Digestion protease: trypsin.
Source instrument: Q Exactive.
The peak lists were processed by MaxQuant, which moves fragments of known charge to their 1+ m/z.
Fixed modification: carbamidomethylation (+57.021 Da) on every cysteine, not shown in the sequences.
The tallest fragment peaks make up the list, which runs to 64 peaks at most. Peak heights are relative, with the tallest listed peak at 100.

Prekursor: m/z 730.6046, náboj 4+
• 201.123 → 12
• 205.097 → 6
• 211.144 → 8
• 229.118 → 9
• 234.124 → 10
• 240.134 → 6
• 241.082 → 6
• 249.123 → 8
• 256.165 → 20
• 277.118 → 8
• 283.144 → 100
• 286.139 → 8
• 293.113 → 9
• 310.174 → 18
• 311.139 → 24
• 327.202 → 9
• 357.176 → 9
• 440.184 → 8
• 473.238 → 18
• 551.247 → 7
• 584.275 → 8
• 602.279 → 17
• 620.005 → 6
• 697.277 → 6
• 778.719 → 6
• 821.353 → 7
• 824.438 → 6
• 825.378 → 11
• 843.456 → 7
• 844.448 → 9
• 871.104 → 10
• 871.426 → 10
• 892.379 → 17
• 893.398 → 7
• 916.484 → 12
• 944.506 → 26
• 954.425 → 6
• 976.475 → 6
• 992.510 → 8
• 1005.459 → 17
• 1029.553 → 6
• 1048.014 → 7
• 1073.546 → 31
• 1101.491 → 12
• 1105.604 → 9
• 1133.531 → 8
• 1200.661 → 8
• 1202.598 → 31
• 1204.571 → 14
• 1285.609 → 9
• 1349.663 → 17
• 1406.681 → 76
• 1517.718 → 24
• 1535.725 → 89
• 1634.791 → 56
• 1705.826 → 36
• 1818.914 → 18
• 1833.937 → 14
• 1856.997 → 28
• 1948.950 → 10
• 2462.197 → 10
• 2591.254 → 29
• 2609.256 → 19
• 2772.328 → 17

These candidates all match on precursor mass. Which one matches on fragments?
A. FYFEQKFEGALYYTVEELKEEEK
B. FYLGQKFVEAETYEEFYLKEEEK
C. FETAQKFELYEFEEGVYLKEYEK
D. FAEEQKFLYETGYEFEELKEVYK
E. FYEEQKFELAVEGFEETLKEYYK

E

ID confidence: high, 99%
What each peak is:
a2: 283.14
y12: 1535.73
y11: 1406.68
y13: 1634.79
y14: 1705.83
y8: 1073.55
y9: 1202.60
y21-H2O: 2591.25
y7: 944.51
y12-H2O: 1517.72
b2: 311.14
y21: 2609.26
y15: 1818.91
y2: 310.17
y3: 473.24
y10: 1349.66
y22: 2772.33
y4: 602.28
internal-VE-CO: 201.12
b8: 1101.49
b6: 825.38
y20-H2O: 2462.20
b10: 1285.61
internal-VE: 229.12
y5-NH3^2: 357.18
internal-YE: 293.11
internal-FE: 277.12
y4-H2O: 584.28
b3: 440.18
internal-FE-CO: 249.12
internal-VEG: 286.14
b8^2: 551.25
y6: 843.46
y17^2: 1048.01
internal-GF: 205.10
b5: 697.28
b7-H2O: 954.43